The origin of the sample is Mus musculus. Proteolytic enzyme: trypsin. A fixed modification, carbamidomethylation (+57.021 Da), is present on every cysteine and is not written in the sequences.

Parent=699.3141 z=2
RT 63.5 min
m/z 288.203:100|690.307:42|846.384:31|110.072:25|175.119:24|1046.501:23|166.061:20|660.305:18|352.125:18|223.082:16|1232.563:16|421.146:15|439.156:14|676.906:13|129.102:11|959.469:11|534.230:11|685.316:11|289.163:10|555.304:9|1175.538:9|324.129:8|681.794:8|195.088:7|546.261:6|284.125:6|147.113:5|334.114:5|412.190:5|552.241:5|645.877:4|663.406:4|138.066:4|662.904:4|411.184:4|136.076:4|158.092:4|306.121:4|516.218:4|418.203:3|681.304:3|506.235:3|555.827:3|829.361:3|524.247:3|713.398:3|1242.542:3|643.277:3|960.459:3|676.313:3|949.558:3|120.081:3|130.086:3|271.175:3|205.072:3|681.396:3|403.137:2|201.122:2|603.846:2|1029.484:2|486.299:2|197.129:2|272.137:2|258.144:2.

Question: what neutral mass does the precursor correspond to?
Multiplying (m/z − 1.00728) by 2 gives a neutral mass of 1396.614 Da.

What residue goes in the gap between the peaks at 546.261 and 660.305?
The difference is 114.044, which corresponds to asparagine (N), residue mass 114.043.

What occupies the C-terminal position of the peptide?
That is arginine (R).

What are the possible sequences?
[+27.9949]-HGESLWNQENR
Estimated confidence: 90%

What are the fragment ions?
immonium H 110.072; a1 138.066; y1-17 158.092; b1 166.061; y1 175.119; a2 195.088; SL internal 201.122; b2-18 205.072; b2 223.082; y2-17 272.137; y2 289.163; a3 324.129; b3-18 334.114; b3 352.125; y3 418.203; b4-18 421.146; b4 439.156; a5 524.247; b5-18 534.230; y4 546.261; b5 552.241; y5-17 643.277; y5 660.305; precursor-18^2+ 690.307; y6-17 829.361; y6 846.384; y7 959.469; y8 1046.501; y9 1175.538; y10 1232.563

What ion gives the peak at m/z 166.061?
m/z 166.061, ion b1, the first residue (H), charge 1+.

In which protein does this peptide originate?
Phosphoglycerate mutase 2 (Pgam2, O70250), residues 11 to 21.